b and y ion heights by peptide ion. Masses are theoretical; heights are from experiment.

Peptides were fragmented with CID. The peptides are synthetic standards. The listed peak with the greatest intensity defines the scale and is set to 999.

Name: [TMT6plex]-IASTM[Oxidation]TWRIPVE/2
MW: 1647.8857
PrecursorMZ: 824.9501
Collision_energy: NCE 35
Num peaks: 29
247.129 10 y2
343.254 360 b1
344.182 260 y3
400.227 40 y6++
414.291 290 b2
457.266 150 y4
501.323 200 b3
524.268 10 y8++
574.792 130 y9++
596.821 809 b8++
602.371 240 b4
613.367 190 y5
618.308 100 y10++
653.363 569 b9++
701.889 250 b10++
749.406 170 b5
751.424 999 b11++
799.446 250 y6
850.454 150 b6
900.494 170 y7
1036.533 150 b7
1047.529 150 y8
1148.577 130 y9
1192.635 90 b8
1235.609 180 y10
1305.719 190 b9
1306.646 599 y11
1402.771 40 b10
1501.840 20 b11

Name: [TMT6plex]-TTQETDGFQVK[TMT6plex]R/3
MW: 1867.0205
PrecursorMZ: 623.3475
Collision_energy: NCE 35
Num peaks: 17
331.218 10 b1
432.266 10 b2
482.301 999 y6++
532.377 10 y2
539.814 10 y7++
560.324 20 b3
590.338 100 y8++
654.859 10 y9++
689.367 60 b4
718.888 20 y10++
769.412 60 y11++
790.414 20 b5
847.462 100 b11++
905.441 310 b6
906.572 120 y5
962.463 30 b7
963.594 30 y6

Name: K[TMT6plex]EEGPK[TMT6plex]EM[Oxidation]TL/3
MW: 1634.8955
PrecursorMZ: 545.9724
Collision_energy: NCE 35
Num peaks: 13
233.150 154 y2
380.185 115 y3
482.273 442 y6++
487.308 307 b2
509.228 77 y4
510.783 922 y7++
564.345 576 b6++
575.305 211 y8++
616.350 500 b3
628.866 749 b7++
673.372 250 b4
702.384 999 b8++
752.908 19 b9++

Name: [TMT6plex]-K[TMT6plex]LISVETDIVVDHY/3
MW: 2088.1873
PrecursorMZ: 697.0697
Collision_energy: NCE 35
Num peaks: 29
294.218 30 b1++
319.140 100 y2
350.760 30 b2++
407.302 110 b3++
434.167 80 y3
450.818 70 b4++
481.235 20 y8++
500.352 50 b5++
533.235 90 y4
564.873 120 b6++
587.428 30 b1
595.290 20 y10++
615.397 120 b7++
632.304 70 y5
638.806 10 y11++
672.911 999 b8++
729.453 599 b9++
745.388 60 y6
751.891 40 y13++
778.987 759 b10++
813.596 20 b3
828.521 230 b11++
886.034 939 b12++
954.564 20 b13++
961.463 20 y8
1090.505 20 y9
1128.739 10 b6
1276.606 20 y11
1502.774 10 y13